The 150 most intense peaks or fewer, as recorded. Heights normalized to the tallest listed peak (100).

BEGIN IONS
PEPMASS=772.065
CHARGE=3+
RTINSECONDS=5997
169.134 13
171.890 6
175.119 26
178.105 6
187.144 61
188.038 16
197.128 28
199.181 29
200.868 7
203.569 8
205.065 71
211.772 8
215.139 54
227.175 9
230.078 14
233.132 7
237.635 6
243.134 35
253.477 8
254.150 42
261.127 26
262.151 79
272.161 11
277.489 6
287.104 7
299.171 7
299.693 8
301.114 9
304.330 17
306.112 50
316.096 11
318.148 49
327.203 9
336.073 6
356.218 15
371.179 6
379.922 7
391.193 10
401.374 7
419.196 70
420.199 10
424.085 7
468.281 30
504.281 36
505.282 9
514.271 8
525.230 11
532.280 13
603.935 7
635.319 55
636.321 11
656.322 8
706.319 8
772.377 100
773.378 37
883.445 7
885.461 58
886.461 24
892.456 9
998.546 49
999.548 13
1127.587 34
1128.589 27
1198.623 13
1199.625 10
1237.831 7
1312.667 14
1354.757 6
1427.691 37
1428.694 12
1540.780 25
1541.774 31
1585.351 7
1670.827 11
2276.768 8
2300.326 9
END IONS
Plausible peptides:
1. ITGM[Oxidation]LLEIDNAELLHMLESR, probability 99%
Modified residues: oxidation on M4
Formula: C99H168N26O33S2
Calculated mass: 2313.1709 Da
Explained intensity: 75%
Bond coverage: 16 of 19
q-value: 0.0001
Measured neutral mass: 2313.173 Da
Order taken from the database: I1-T2, L6-E7, L14-H15
Ions assigned:
* 175.119 = y1
* 187.144 = a2
* 197.128 = b2-H2O
* 199.181 = int. LL-CO
* 205.065 = int. GM[Oxidation]
* 215.139 = b2
* 227.175 = int. LL
* 230.078 = int. DN
* 233.132 = int. M[Oxidation]L-CO
* 243.134 = int. LE
* 254.150 = b3-H2O
* 261.127 = int. M[Oxidation]L
* 262.151 = y2
* 272.161 = b3
* 301.114 = int. DNA
* 306.112 = int. TGM[Oxidation]
* 318.148 = int. GM[Oxidation]L
* 356.218 = int. LLE
* 391.193 = y3
* 419.196 = b4
* 420.199 = b4 isotope
* 468.281 = b5-CH4SO
* 504.281 = y4
* 505.282 = y4 isotope
* 514.271 = b5-H2O
* 532.280 = b5
* 635.319 = y5
* 636.321 = y5 isotope
* 883.445 = y15-NH3++
* 885.461 = y7
* 886.461 = y7 isotope
* 998.546 = y8
* 999.548 = y8 isotope
* 1127.587 = y9
* 1128.589 = y9 isotope
* 1198.623 = y10
* 1199.625 = y10 isotope
* 1312.667 = y11
* 1427.691 = y12
* 1428.694 = y12 isotope
* 1540.780 = y13
* 1541.774 = y13 isotope

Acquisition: The protease used was trypsin. The data come from Q Exactive.